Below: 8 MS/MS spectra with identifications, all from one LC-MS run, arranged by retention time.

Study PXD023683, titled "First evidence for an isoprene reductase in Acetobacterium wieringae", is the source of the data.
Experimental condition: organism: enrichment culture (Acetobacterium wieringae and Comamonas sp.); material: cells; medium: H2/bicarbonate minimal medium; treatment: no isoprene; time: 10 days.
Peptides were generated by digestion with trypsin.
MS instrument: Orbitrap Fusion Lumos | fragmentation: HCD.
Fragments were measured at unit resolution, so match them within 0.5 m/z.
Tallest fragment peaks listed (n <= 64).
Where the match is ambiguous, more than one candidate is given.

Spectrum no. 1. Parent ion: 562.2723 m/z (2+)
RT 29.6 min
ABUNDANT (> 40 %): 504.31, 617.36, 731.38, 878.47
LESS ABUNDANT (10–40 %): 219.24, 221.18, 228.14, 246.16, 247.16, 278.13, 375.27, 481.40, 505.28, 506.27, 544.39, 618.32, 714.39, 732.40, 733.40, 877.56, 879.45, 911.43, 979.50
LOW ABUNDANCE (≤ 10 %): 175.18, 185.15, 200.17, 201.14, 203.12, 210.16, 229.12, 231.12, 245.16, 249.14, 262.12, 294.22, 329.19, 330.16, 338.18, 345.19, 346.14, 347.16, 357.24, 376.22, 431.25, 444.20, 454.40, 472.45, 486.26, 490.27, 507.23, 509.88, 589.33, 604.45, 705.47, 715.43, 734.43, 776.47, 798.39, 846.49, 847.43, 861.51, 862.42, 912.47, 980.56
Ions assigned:
  175.18 y1
  375.27 y3
  504.31 y4
  617.36 y5
  731.38 y6
  878.47 y7
  979.50 y8
  507.23 b5
  486.26 y4-H2O
  714.39 y6-NH3
  481.40 y8-H2O 2+
  228.14 b3-H2O or y2-H2O
  246.16 b3 or y2
  505.28 y4 M+1
  618.32 y5 M+1
  715.43 y6-NH3 M+1
  732.40 y6 M+1
  879.45 y7 M+1
  980.56 y8 M+1
Leading candidate: GSTFNLEEAR
Confidence in the match: confident
Elemental formula: C47H74N14O18
Theoretical neutral mass: 1122.5306 Da
Backbone bonds with an ion: 7 of 9
Residues the ladder does not order: G1-S2, E8-A9

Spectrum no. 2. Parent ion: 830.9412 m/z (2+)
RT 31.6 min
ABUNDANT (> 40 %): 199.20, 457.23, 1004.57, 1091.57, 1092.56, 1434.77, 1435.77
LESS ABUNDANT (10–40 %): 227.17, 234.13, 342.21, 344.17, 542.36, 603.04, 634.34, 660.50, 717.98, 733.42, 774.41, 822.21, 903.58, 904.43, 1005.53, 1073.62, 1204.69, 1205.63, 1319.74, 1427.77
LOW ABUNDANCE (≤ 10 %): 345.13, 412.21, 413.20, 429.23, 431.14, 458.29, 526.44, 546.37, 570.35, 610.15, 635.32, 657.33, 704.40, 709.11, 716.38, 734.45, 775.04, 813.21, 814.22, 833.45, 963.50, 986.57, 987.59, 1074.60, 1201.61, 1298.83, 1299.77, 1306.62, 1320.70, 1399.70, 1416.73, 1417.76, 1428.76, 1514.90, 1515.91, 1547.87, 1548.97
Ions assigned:
  234.13 y2
  634.34 y5
  733.42 y6
  903.58 y8
  1004.57 y9
  1091.57 y10
  546.37 y10 2+
  1204.69 y11
  603.04 y11 2+
  1319.74 y12
  660.50 y12 2+
  1434.77 y13
  717.98 y13 2+
  1547.87 y14
  774.41 y14 2+
  227.17 b2
  342.21 b3
  457.23 b4
  570.35 b5
  657.33 b6
  1298.83 b12
  1427.77 b13
  1514.90 b14
  716.38 y6-NH3
  986.57 y9-H2O
  1073.62 y10-H2O
  1416.73 y13-H2O
  1417.76 y13-NH3
  199.20 a2
  429.23 a4
  542.36 a5
  1399.70 a13
  822.21 parent-H2O 2+
  458.29 b4 M+1
  635.32 y5 M+1
  734.45 y6 M+1
  904.43 y8 M+1
  1005.53 y9 M+1
  1092.56 y10 M+1
  1205.63 y11 M+1
  1320.70 y12 M+1
  1428.76 b13 M+1
  1435.77 y13 M+1
  1515.91 b14 M+1
  1548.97 y14 M+1
Leading candidate: LIDDLSTAVVRDESK
Confidence in the match: confident
Elemental formula: C70H121N19O27
Theoretical neutral mass: 1659.8679 Da
Backbone bonds with an ion: 12 of 14
Residues the ladder does not order: A8-V9, R11-D12

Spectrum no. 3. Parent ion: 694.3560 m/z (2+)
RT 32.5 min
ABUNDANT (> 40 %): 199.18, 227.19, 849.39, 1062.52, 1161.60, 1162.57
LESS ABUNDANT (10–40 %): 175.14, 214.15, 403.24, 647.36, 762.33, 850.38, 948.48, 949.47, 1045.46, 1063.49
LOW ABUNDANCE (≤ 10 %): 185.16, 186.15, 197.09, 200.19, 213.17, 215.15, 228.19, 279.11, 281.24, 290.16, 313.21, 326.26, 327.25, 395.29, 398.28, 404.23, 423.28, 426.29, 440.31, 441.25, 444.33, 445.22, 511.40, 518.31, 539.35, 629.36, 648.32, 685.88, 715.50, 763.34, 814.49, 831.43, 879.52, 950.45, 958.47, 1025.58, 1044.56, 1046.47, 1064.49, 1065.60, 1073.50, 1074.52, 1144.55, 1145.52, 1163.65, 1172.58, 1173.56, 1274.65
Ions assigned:
  175.14 y1
  290.16 y2
  403.24 y3
  518.31 y4
  647.36 y5
  762.33 y6
  849.39 y7
  948.48 y8
  1062.52 y9
  1161.60 y10
  1274.65 y11
  227.19 b2
  326.26 b3
  440.31 b4
  539.35 b5
  629.36 y5-H2O
  831.43 y7-H2O
  1044.56 y9-H2O
  1045.46 y9-NH3
  1144.55 y10-NH3
  423.28 b4-NH3
  199.18 a2
  511.40 a5
  404.23 y3 M+1
  441.25 b4 M+1
  648.32 y5 M+1
  763.34 y6 M+1
  850.38 y7 M+1
  949.47 y8 M+1
  1046.47 y9-NH3 M+1
  1063.49 y9 M+1
  1145.52 y10-NH3 M+1
  1162.57 y10 M+1
Leading candidate: LIVNVSDEDLDR
Confidence in the match: confident
Elemental formula: C58H98N16O23
Theoretical neutral mass: 1386.6991 Da
Backbone bonds with an ion: 11 of 11
Residues the ladder does not order: none

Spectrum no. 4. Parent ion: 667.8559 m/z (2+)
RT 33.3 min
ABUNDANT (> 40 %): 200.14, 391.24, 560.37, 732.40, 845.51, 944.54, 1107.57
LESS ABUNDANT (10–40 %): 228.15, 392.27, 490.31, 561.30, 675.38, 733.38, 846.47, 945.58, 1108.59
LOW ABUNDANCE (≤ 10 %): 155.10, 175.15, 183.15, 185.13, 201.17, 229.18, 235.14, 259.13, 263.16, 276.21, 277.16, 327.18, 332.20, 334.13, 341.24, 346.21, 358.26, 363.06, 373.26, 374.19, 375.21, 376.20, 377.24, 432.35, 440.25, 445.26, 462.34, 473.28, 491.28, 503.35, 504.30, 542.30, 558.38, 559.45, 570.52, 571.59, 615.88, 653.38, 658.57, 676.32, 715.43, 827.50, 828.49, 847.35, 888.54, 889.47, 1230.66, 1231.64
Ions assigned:
  175.15 y1
  276.21 y2
  432.35 y4
  503.35 y5
  560.37 y6
  675.38 y7
  732.40 y8
  845.51 y9
  944.54 y10
  1107.57 y11
  228.15 b2
  391.24 b3
  490.31 b4
  259.13 y2-NH3
  358.26 y3-NH3
  542.30 y6-H2O
  715.43 y8-NH3
  827.50 y9-H2O
  828.49 y9-NH3
  373.26 b3-H2O
  374.19 b3-NH3
  473.28 b4-NH3
  200.14 a2
  462.34 a4
  392.27 b3 M+1
  491.28 b4 M+1
  561.30 y6 M+1
  676.32 y7 M+1
  733.38 y8 M+1
  846.47 y9 M+1
  945.58 y10 M+1
  1108.59 y11 M+1
Leading candidate: NLYVLGDGAGVTR
Confidence in the match: confident
Elemental formula: C58H95N17O19
Theoretical neutral mass: 1333.6990 Da
Backbone bonds with an ion: 10 of 12
Residues the ladder does not order: N1-L2, G10-V11

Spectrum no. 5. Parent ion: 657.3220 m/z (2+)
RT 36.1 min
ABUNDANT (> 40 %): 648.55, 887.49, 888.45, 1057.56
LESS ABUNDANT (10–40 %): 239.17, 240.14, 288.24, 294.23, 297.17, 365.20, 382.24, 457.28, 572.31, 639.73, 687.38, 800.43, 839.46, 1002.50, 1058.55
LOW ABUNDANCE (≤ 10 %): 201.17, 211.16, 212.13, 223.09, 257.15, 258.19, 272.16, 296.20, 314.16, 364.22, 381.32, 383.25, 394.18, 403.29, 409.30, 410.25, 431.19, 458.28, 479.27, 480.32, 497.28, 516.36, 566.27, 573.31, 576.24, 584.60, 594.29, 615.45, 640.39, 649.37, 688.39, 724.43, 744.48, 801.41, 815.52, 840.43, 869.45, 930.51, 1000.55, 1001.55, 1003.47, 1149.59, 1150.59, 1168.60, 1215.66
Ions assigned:
  294.23 y2
  457.28 y3
  572.31 y4
  687.38 y5
  800.43 y6
  887.49 y7
  1000.55 y8
  1057.56 y9
  257.15 b2
  314.16 b3
  869.45 y7-H2O
  1168.60 y10-NH3
  239.17 b2-H2O
  240.14 b2-NH3
  296.20 b3-H2O
  297.17 b3-NH3
  409.30 b4-H2O
  497.28 b5-NH3
  724.43 b7-H2O
  839.46 b8-H2O
  1002.50 b9-H2O
  1149.59 b10-H2O
  648.55 parent-H2O 2+
  458.28 y3 M+1
  573.31 y4 M+1
  688.39 y5 M+1
  801.41 y6 M+1
  888.45 y7 M+1
  1001.55 y8 M+1
  1058.55 y9 M+1
Leading candidate: QQGISLDDYFK
Confidence in the match: confident
Elemental formula: C59H88N14O20
Theoretical neutral mass: 1312.6299 Da
Backbone bonds with an ion: 8 of 10
Residues the ladder does not order: F10-K11

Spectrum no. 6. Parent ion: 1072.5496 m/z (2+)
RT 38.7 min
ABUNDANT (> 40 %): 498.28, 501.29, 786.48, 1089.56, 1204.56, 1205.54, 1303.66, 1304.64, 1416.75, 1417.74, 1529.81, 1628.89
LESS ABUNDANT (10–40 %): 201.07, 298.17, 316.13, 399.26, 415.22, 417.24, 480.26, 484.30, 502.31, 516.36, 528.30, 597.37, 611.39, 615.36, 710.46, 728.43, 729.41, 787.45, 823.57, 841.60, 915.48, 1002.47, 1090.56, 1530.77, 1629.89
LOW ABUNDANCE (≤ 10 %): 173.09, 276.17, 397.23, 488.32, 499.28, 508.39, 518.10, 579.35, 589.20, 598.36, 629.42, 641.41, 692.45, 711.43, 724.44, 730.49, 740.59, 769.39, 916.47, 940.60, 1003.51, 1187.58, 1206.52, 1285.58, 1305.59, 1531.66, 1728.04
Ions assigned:
  276.17 y2
  501.29 y4
  729.41 y6
  786.48 y7
  915.48 y8
  1002.47 y9
  1089.56 y10
  1204.56 y11
  1303.66 y12
  1416.75 y13
  1529.81 y14
  1628.89 y15
  1728.04 y16
  201.07 b2
  316.13 b3
  417.24 b4
  516.36 b5
  615.36 b6
  728.43 b7
  841.60 b8
  940.60 b9
  484.30 y4-NH3
  769.39 y7-NH3
  1187.58 y11-NH3
  1285.58 y12-H2O
  298.17 b3-H2O
  399.26 b4-H2O
  498.28 b5-H2O
  597.37 b6-H2O
  710.46 b7-H2O
  823.57 b8-H2O
  173.09 a2
  488.32 a5
  502.31 y4 M+1
  730.49 y6 M+1
  787.45 y7 M+1
  916.47 y8 M+1
  1003.51 y9 M+1
  1090.56 y10 M+1
  1205.54 y11 M+1
  1304.64 y12 M+1
  1417.74 y13 M+1
  1530.77 y14 M+1
  1629.89 y15 M+1
Leading candidate: TVDTVVLLVDSSEGPMPQTR
Confidence in the match: confident
Elemental formula: C91H154N24O33S
Theoretical neutral mass: 2143.0831 Da
Backbone bonds with an ion: 15 of 19
Residues the ladder does not order: T1-V2, P15-M16, P17-Q18, T19-R20

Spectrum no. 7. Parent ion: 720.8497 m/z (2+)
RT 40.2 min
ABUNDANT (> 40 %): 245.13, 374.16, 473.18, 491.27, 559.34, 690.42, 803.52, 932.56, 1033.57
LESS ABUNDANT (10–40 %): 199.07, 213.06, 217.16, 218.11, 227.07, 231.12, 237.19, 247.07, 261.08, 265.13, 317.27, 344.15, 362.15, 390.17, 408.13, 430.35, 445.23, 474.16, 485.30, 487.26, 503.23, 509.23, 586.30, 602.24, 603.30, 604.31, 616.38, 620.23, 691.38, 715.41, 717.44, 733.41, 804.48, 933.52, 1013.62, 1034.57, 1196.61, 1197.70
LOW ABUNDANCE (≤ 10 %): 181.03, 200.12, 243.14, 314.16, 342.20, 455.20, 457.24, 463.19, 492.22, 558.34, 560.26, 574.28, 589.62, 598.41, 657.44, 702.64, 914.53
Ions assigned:
  218.11 y2
  317.27 y3
  430.35 y4
  559.34 y5
  690.42 y6
  803.52 y7
  932.56 y8
  1033.57 y9
  1196.61 y10
  245.13 b2
  408.13 b3
  509.23 b4
  914.53 y8-H2O
  227.07 b2-H2O
  390.17 b3-H2O
  491.27 b4-H2O
  620.23 b5-H2O
  733.41 b6-H2O
  217.16 a2
  492.22 b4-H2O M+1
  560.26 y5 M+1
  691.38 y6 M+1
  804.48 y7 M+1
  933.52 y8 M+1
  1034.57 y9 M+1
  1197.70 y10 M+1
Leading candidate: EDYTELMELVAK
Confidence in the match: confident
Elemental formula: C63H101N13O23S
Theoretical neutral mass: 1439.6854 Da
Backbone bonds with an ion: 9 of 11
Residues the ladder does not order: E1-D2, A11-K12

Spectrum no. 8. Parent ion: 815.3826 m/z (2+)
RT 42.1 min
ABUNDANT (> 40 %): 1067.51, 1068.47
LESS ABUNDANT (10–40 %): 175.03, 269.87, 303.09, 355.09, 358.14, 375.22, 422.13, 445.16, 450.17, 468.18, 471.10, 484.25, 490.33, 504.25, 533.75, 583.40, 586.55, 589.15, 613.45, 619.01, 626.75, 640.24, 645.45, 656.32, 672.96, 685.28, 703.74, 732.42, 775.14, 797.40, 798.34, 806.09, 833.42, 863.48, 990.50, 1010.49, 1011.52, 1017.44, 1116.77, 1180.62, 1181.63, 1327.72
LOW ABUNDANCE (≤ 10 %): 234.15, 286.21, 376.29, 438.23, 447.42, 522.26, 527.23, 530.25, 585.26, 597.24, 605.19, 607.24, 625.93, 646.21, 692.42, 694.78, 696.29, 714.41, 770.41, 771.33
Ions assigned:
  175.03 y1
  375.22 y3
  504.25 y4
  732.42 y6
  863.48 y7
  1010.49 y8
  1067.51 y9
  1180.62 y10
  1327.72 y11
  303.09 b3
  450.17 b4
  714.41 y6-H2O
  422.13 a4
  286.21 b3-NH3 or y2-H2O
  1068.47 y9 M+1
  1181.63 y10 M+1
Leading candidate: TSNFIGFMLDEAER
Confidence in the match: confident
Elemental formula: C71H108N18O24S
Theoretical neutral mass: 1628.7505 Da
Backbone bonds with an ion: 9 of 13
Residues the ladder does not order: T1-N3, L9-D10, A12-E13